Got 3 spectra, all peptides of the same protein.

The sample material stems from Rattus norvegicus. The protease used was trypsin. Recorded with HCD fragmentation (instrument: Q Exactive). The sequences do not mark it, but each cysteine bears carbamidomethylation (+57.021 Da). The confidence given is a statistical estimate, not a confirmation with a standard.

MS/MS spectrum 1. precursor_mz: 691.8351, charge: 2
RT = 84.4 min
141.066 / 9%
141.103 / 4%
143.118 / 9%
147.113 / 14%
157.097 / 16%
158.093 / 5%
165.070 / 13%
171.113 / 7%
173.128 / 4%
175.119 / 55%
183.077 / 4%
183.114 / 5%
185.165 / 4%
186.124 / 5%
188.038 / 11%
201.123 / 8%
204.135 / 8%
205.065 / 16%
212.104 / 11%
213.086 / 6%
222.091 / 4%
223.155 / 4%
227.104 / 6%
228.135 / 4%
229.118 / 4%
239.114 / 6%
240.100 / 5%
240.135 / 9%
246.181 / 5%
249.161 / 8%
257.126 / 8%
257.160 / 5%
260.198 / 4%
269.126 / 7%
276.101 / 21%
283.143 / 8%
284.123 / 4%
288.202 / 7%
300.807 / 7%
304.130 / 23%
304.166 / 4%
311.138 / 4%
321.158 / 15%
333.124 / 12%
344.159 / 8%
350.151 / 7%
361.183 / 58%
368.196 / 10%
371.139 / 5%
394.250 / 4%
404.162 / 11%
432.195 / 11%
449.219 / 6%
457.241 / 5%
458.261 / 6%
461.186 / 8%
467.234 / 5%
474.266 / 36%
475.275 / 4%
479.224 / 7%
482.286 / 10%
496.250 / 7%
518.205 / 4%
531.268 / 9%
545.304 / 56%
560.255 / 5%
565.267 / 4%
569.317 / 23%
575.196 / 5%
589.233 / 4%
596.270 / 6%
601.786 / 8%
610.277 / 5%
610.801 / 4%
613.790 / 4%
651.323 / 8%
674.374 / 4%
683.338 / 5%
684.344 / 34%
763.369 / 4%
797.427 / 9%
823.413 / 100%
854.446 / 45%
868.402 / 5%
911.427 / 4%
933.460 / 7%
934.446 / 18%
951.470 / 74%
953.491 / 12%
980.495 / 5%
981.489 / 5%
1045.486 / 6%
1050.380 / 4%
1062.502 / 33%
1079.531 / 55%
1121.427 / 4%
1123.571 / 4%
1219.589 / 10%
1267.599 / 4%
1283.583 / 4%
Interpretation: VGM(ox)QQMFALGER - 99%
Explained peaks: internal-LG-CO (143.118), b_2 (157.097), y_1-NH3 (158.093), internal-LG (171.113), y_1 (175.119), internal-GM(ox) (205.065), b_3-CH4SO (240.135), internal-QQ (257.126), internal-M(ox)Q (276.101), b_3 (304.130), y_2 (304.166), internal-GM(ox)Q (333.124), y_3-NH3 (344.159), internal-MFA (350.151), y_3 (361.183), b_4-CH4SO (368.196), internal-M(ox)QQ (404.162), b_4 (432.195), y_4-NH3 (457.241), y_8-H2O++ (467.234), y_4 (474.266), b_5-CH4SO (496.250), y_9-H2O++ (531.268), y_5 (545.304), b_5 (560.255), y_10++ (613.790), y_6-H2O (674.374), y_7 (823.413), y_8-H2O (933.460), y_8-NH3 (934.446), y_8 (951.470), y_9-NH3 (1062.502), y_9 (1079.531), y_11-CH4SO (1219.589), y_11 (1283.583)

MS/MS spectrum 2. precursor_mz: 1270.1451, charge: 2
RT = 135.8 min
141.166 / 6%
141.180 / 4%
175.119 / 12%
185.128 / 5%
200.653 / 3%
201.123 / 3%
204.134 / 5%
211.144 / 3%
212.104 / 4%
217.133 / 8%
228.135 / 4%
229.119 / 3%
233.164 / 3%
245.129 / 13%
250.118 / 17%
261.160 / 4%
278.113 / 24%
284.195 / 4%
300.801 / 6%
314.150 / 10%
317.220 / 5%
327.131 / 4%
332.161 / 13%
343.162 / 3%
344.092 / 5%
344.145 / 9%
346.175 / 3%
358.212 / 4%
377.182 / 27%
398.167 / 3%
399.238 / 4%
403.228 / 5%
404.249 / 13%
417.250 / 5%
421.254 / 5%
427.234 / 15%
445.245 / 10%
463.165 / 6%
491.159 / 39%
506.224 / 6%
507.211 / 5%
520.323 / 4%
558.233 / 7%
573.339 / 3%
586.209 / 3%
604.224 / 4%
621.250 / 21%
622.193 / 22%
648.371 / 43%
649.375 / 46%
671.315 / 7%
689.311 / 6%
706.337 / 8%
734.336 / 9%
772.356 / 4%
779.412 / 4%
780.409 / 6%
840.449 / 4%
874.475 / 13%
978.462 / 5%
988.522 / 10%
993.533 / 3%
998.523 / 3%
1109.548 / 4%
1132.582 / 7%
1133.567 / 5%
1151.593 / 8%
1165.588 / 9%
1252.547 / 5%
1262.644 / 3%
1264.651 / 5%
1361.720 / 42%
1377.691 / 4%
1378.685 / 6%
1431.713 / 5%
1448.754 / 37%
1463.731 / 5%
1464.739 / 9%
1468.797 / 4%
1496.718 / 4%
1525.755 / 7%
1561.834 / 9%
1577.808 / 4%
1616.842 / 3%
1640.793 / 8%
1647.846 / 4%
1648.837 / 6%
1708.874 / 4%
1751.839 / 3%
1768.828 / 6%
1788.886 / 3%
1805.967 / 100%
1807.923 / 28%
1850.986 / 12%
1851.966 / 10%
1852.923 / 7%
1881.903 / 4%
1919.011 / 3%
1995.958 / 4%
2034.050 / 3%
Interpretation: NYVEDIPFLSPIYNPQEVFVR - 99%
Explained peaks: y_1 (175.119), internal-LS (201.123), internal-IP (211.144), internal-NP (212.104), internal-PF-CO (217.133), internal-VE (229.119), internal-FL-CO (233.164), internal-PF (245.129), a_2 (250.118), internal-FL (261.160), b_2 (278.113), internal-VED (344.145), internal-IPF (358.212), b_3 (377.182), y_3 (421.254), internal-PFLS (445.245), b_4 (506.224), internal-YVED (507.211), y_4 (520.323), b_5-NH3 (604.224), b_5 (621.250), a_6 (706.337), b_6 (734.336), y_7 (874.475), b_8 (978.462), y_8 (988.522), y_9-H2O (1133.567), y_9 (1151.593), y_11 (1361.720), y_12-NH3 (1431.713), y_12 (1448.754), y_13 (1561.834), y_15 (1805.967), y_17 (2034.050)

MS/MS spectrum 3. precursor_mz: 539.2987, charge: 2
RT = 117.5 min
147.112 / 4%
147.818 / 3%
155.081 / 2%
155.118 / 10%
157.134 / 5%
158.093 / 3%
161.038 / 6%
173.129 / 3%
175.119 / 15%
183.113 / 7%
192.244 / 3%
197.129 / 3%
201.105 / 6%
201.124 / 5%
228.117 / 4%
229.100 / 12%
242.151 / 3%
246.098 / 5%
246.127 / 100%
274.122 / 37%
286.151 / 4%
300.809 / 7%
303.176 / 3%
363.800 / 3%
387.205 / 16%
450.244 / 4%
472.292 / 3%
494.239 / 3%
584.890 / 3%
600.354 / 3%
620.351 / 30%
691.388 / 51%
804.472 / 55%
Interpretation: CLLAGLFQR - 99%
Explained peaks: y_1-NH3 (158.093), y_1 (175.119), internal-LAG (242.151), a_2 (246.127), b_2 (274.122), y_2-NH3 (286.151), y_2 (303.176), b_3 (387.205), y_3 (450.244), y_5 (620.351), y_6 (691.388), y_7 (804.472)

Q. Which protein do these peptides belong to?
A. Lysophosphatidic acid phosphatase type 6 (Acp6, F6Q1U6).

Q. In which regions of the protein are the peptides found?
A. VGMQQMFALGER (115-126), NYVEDIPFLSPIYNPQEVFVR (130-150), CLLAGLFQR (163-171).

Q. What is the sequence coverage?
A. 42 of 413 residues (10%).